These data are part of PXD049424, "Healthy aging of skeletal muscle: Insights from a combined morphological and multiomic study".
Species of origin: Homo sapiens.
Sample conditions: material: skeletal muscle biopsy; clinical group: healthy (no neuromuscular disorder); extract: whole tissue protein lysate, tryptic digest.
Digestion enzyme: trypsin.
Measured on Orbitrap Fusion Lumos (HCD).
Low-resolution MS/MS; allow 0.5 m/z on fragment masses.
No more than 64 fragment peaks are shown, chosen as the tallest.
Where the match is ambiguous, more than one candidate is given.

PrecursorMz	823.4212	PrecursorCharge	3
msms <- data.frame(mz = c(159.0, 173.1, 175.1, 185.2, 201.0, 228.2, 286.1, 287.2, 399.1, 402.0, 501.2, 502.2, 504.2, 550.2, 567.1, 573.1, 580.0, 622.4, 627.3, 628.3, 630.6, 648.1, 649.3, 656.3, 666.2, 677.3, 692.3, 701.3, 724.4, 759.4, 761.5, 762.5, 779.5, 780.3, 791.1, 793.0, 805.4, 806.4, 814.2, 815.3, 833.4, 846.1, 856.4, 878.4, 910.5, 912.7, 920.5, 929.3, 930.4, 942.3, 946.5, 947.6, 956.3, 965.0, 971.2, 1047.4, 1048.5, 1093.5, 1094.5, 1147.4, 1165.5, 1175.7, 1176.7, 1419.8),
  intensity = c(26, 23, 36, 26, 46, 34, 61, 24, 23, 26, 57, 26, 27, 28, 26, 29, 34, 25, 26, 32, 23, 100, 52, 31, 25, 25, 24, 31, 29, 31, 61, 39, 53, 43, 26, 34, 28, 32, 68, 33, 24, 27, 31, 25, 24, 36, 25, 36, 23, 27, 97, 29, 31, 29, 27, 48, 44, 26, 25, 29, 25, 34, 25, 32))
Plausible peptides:
1. GLDLN(+0.98)GGPDDPLQQTGQLFGGLVR (prob. 0.60)
2. GLDLNGGPDDPLQQTGQLFGGLVR isolated at M+1 (prob. 0.10)
3. GLDLNGGPDDPLQ(+0.98)QTGQLFGGLVR (prob. 0.10)
4. GLDLNGGPDDPLQQ(+0.98)TGQLFGGLVR (prob. 0.05)
Protein match: Band 3 anion transport protein (SLC4A1, P02730) | Organism: Homo sapiens
Fragment annotation, taking the likeliest candidate:
  175.1 y1
  286.1 b3
  399.1 b4
  501.2 y5
  502.2 y5 M+1
  628.3 b7
  648.1 y6
  649.3 y6 M+1
  761.5 y7
  762.5 y7 M+1
  946.5 y9
  947.6 y9 M+1
  1047.4 y10
  1165.5 b12
  1175.7 y11
  1176.7 y11 M+1